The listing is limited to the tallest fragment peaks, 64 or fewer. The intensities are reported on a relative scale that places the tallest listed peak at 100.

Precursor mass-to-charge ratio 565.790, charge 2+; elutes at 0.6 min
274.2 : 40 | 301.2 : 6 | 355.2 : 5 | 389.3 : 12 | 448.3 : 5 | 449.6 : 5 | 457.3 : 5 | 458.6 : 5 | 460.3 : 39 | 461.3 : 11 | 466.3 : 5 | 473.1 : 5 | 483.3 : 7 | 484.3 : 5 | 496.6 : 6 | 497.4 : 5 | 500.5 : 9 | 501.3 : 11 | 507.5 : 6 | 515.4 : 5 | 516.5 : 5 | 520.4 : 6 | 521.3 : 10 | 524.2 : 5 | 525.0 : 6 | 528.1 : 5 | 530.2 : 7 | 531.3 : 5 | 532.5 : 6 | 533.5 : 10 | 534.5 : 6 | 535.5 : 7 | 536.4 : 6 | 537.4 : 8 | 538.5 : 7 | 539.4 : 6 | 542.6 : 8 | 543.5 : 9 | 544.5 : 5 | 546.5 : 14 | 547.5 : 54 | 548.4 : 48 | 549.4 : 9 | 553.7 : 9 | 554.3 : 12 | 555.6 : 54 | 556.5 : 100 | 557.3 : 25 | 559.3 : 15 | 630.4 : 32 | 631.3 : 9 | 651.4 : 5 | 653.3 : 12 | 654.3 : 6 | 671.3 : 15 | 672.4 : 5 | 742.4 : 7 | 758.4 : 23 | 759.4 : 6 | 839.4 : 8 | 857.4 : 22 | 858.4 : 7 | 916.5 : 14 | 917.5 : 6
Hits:
1) VDGTQAVADVR (confidence 0.99)
Chemical formula: C46H79N15O18 | Monoisotopic mass: 1129.5728 Da | Matched intensity: 50% | Bonds covered: 7 of 10 | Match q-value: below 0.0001 | Order not shown by the fragments: V1-D2, G3-T4, V10-R11
Explained peaks: 274.2 = y2 | 355.2 = b4-H2O | 389.3 = y3 | 460.3 = y4 | 461.3 = y4 iso1 | 483.3 = b5-H2O | 501.3 = b5 | 554.3 = b6-H2O | 556.5 = prec-H2O²⁺ | 559.3 = y5 | 630.4 = y6 | 631.3 = y6 iso1 | 653.3 = b7-H2O | 671.3 = b7 | 672.4 = b7 iso1 | 742.4 = b8 | 758.4 = y7 | 759.4 = y7 iso1 | 839.4 = b9-H2O | 857.4 = b9 | 858.4 = b9 iso1 | 916.5 = y9 | 917.5 = y9 iso1

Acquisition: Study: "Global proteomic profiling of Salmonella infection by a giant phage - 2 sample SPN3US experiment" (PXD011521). Proteins were proteolysed with trypsin. MS instrument: LTQ Orbitrap Velos. Expect fragment mass errors of up to 0.5 m/z.